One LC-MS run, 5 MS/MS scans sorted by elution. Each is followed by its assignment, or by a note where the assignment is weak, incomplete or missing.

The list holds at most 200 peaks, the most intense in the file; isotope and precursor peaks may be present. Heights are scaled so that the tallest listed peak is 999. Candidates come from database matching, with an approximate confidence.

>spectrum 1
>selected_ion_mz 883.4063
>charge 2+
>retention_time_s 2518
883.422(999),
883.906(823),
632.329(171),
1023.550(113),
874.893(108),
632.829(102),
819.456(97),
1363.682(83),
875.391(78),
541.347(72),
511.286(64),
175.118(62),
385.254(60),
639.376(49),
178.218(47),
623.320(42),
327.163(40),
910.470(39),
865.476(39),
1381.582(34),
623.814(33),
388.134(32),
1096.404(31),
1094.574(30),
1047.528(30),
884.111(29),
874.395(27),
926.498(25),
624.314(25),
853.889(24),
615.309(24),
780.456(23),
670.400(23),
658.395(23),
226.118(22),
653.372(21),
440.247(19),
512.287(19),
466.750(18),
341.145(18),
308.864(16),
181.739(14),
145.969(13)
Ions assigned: none
Suggested sequence: no confident match

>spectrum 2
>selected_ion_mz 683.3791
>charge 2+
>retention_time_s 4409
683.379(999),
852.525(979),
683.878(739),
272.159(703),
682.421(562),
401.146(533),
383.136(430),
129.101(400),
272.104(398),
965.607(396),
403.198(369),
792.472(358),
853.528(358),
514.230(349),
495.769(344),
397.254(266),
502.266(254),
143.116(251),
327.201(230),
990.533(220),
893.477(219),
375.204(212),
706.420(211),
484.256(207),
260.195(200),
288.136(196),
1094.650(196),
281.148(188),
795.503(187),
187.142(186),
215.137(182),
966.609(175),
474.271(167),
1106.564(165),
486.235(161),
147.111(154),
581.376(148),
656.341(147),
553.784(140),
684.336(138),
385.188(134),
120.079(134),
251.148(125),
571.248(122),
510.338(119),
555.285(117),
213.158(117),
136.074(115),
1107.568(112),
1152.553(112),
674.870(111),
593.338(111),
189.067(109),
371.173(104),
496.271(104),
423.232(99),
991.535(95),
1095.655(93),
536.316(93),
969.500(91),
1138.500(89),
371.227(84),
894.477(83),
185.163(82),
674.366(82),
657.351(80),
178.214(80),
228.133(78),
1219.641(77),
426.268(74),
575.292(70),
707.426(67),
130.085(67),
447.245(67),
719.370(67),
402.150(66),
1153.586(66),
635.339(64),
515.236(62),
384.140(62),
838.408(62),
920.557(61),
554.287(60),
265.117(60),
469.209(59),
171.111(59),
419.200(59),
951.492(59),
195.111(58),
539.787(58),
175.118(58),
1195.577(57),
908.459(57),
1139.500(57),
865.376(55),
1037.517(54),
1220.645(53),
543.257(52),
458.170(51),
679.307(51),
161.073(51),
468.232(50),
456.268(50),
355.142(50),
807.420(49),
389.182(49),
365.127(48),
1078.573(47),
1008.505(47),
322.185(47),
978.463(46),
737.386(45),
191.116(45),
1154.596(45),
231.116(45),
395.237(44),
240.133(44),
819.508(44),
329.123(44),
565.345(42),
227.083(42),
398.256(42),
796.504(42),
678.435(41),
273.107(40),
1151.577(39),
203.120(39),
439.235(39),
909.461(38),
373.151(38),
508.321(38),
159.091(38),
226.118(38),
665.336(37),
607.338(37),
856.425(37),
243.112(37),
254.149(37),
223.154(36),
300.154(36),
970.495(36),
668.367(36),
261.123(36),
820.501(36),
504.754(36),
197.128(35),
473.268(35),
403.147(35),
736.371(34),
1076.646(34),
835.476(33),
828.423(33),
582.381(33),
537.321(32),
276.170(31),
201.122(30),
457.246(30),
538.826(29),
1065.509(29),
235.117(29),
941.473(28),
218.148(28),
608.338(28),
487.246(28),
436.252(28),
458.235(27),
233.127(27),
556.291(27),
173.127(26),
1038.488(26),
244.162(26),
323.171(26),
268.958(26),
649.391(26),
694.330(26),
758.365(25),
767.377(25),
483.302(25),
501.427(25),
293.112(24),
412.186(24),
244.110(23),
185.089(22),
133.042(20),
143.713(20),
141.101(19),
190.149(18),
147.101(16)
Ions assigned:
683.379 → p++
852.525 → y8
683.878 → p++ 13C
272.159 → int(GIT)
401.146 → b3
383.136 → b3-H2O
129.101 → y1-H2O
272.104 → b2
965.607 → y9
853.528 → y8 13C
514.230 → b4
397.254 → y3
260.195 → y2
1094.650 → y10
795.503 → y7
966.609 → y9 13C
1106.564 → b10
486.235 → a4
147.111 → y1
581.376 → y5
553.784 → b10++
571.248 → b5
510.338 → y4
1107.568 → b10 13C
674.870 → p-NH3++
423.232 → int(TALH)
1095.655 → y10 13C
969.500 → b9
371.227 → int(KEL)
674.366 → p-H2O++
1219.641 → b11
130.085 → y1-NH3
402.150 → b3 13C
515.236 → b4 13C
384.140 → b3-H2O 13C
838.408 → b8-H2O
554.287 → b10++ 13C
951.492 → b9-H2O
1220.645 → b11 13C
543.257 → a5
322.185 → int(ALH)
398.256 → y3 13C
796.504 → y7 13C
273.107 → b2 13C
373.151 → a3
856.425 → b8
254.149 → int(GIT-H2O)
300.154 → int(ELG)
1076.646 → y10-H2O
828.423 → a8
582.381 → y5 13C
538.826 → y10-H2O++
767.377 → b7-H2O
483.302 → y9++
244.110 → a2
Suggested sequence: C[Pyro-carbamidomethyl]KELGITALHIK, probability 75%

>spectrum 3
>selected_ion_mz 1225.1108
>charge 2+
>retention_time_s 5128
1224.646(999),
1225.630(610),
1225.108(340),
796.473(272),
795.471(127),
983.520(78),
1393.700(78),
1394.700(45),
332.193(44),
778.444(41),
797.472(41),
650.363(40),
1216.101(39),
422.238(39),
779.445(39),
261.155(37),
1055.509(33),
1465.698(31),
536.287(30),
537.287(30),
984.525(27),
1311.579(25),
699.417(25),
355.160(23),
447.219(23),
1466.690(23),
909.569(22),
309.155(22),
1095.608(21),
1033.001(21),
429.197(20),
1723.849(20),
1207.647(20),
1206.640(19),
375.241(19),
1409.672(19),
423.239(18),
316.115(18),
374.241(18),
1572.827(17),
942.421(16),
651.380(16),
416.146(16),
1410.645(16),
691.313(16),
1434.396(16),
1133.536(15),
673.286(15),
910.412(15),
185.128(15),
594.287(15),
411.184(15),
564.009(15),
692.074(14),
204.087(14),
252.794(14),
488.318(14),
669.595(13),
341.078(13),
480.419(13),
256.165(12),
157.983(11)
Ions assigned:
983.520 → b10
1393.700 → b14
1394.700 → b14 13C
332.193 → y3
1216.101 → p-NH3++
261.155 → y2
1055.509 → y9
1465.698 → y13
984.525 → b10 13C
447.219 → y4
1466.690 → y13 13C
1723.849 → b17-NH3
942.421 → y8
691.313 → y6-NH3
185.128 → b2
594.287 → y5
411.184 → int(PPTD)
256.165 → b3
Suggested sequence: LAAEAGNVTRPPTDLSFNFDANK isolated at M+1, probability 90%
Bond coverage: 9 of 22; Protein's organism: Homo sapiens

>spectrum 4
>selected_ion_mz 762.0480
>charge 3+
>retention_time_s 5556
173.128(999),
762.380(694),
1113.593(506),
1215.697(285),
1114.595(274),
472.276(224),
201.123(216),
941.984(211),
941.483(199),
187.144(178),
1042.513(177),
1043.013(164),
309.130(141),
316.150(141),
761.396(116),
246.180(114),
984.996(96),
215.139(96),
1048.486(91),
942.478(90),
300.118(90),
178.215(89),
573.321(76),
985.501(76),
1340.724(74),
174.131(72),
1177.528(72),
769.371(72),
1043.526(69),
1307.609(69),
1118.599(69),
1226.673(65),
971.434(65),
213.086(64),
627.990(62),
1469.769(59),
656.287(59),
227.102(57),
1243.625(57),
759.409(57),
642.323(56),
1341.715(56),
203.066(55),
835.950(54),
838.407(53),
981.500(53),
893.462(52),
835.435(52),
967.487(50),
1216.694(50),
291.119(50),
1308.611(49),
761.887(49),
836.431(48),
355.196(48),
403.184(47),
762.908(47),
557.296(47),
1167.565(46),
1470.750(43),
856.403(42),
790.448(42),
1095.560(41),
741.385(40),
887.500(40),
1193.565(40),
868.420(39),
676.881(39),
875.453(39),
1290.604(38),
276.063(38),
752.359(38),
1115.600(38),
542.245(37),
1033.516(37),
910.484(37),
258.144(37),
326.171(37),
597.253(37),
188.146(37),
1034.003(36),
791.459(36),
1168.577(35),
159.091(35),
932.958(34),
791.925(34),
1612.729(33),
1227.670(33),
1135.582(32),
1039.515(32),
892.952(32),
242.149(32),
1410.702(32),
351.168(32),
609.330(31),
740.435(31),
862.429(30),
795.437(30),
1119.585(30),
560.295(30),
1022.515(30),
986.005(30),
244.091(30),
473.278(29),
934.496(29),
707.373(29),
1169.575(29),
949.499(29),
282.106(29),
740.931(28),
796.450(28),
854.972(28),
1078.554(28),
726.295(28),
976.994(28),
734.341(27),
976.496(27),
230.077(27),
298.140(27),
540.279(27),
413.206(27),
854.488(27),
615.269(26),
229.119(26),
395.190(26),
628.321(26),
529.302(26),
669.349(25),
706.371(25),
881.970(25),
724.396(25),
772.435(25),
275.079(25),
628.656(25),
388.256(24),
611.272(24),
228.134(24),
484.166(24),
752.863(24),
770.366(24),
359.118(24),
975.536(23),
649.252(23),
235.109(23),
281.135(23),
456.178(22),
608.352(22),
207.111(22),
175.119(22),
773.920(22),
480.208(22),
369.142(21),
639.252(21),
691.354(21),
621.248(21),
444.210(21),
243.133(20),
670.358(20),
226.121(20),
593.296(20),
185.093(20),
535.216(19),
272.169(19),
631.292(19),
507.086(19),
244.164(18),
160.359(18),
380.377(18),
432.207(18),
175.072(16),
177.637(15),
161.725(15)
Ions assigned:
173.128 → a2
1113.593 → y9
1114.595 → y9 13C
472.276 → y4
201.123 → b2
941.984 → y16++ 13C
941.483 → y16++
1042.513 → y18++
1043.013 → y18++ 13C
316.150 → b3
246.180 → y2
984.996 → y17++
215.139 → int(LE-CO)
942.478 → y16++ 13C2
300.118 → int(DSP)
573.321 → y5
985.501 → y17++ 13C
1340.724 → y11
174.131 → a2 13C
1226.673 → y10
213.086 → int(PD)
1469.769 → y12
656.287 → int(PDSLEN)
227.102 → int(PE)
759.409 → y6
642.323 → int(PEKWT)
203.066 → int(DS)
835.435 → y14++
355.196 → int(PEK)
403.184 → b4
557.296 → y9++
856.403 → b15++
741.385 → y6-H2O
887.500 → y7
1115.600 → y9 13C2
542.245 → int(PDSLE)
1033.516 → y18-H2O++
258.144 → int(EK)
326.171 → int(PEV)
597.253 → b6-H2O
1034.003 → y18-NH3++
159.091 → imm. W
932.958 → y16-NH3++
791.925 → y13++
1227.670 → y10 13C
892.952 → y15++
986.005 → y17++ 13C2
244.091 → int(EN)
473.278 → y4 13C
282.106 → int(DSP-H2O)
976.994 → y17-NH3++ 13C
976.496 → y17-NH3++
298.140 → b3-H2O
615.269 → b6
229.119 → int(ID)
228.134 → int(NI)
444.210 → int(SLEN)
243.133 → int(LE)
185.093 → int(SP)
175.072 → int(DS-CO)
Suggested sequence: SIDSPDSLENIPEKWTPEVK, probability 99%
Bond coverage: 15 of 19

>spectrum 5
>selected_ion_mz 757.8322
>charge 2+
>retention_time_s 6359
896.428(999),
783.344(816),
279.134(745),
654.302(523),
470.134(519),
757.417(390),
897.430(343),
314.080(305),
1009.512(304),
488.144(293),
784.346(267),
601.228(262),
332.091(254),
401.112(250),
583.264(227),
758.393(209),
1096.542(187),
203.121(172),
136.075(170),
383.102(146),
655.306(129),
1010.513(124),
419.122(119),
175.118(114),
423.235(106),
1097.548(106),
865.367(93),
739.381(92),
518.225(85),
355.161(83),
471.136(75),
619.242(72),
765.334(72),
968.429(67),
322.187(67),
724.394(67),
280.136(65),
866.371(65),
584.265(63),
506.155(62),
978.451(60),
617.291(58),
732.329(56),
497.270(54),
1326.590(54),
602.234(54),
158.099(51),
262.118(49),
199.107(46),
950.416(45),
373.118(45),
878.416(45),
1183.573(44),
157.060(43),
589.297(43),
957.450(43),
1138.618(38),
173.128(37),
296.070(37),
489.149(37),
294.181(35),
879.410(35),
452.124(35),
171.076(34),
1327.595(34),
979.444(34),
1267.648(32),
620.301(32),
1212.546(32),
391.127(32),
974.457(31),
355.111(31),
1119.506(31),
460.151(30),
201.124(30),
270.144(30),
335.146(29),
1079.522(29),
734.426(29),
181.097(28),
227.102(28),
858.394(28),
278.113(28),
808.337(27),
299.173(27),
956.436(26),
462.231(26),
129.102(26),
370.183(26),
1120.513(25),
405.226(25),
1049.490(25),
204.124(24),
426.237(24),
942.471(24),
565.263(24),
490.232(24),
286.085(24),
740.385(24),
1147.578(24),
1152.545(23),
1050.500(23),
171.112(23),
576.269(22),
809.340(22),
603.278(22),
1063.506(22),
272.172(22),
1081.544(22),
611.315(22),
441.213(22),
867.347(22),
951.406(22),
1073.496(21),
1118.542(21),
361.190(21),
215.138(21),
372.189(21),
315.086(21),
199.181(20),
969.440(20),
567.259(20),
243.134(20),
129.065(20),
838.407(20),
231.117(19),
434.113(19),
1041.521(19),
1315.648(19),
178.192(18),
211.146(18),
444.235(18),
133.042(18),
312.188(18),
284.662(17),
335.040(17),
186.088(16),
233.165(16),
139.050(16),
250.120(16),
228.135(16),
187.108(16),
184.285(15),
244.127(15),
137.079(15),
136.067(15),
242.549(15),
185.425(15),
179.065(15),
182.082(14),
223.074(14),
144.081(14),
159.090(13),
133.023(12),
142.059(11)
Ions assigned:
896.428 → y7
783.344 → y6
654.302 → y5
897.430 → y7 13C
314.080 → b3-H2O
1009.512 → y8
488.144 → b5-H2O
784.346 → y6 13C
601.228 → b6-H2O
332.091 → b3
401.112 → b4-H2O
583.264 → y4
1096.542 → y9
655.306 → y5 13C
1010.513 → y8 13C
419.122 → b4
175.118 → y1
423.235 → y3
1097.548 → y9 13C
619.242 → b6
765.334 → y6-H2O
322.187 → y2
584.265 → y4 13C
506.155 → b5
732.329 → b7
602.234 → b6-H2O 13C
878.416 → y7-H2O
1183.573 → y10
173.128 → int(SL-CO)
489.149 → b5-H2O 13C
391.127 → a4
201.124 → int(SL)
1079.522 → y9-NH3
405.226 → y3-H2O
215.138 → int(LE-CO)
315.086 → b3-H2O 13C
243.134 → int(LE)
133.042 → imm. C(cam)
Suggested sequence: C[Pyro-carbamidomethyl]STSSLLEAC[Carbamidomethyl]TFR, probability 70%

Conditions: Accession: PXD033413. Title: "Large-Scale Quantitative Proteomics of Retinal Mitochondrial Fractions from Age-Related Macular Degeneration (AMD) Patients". The sample derives from Homo sapiens. Sample conditions: material: retinal pigment epithelium, organelle-enriched fraction; clinical group: early AMD (Minnesota Grading System stage 2). The proteins underwent trypsin digestion. Measurements were performed with Orbitrap Fusion Lumos as the instrument.